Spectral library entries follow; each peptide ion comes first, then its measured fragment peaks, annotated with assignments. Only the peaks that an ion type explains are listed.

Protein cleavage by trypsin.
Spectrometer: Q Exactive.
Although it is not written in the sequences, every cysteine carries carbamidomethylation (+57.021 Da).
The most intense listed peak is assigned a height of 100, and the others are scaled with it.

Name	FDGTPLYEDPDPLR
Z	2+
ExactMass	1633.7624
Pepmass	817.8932
 ProductMz norm. int. annotation
   136.076         81      imm Y
   175.119         66         y1
   183.149         25 int(PL-28)
   211.144         21    int(PL)
   235.107          5         a2
   263.102         12         b2
   385.255         89         y3
   597.333        100         y5
   841.403         10         y7
  1004.467         41         y8
  1117.545         10         y9
  1214.601         92        y10
$$$$
Chance of being right: 99%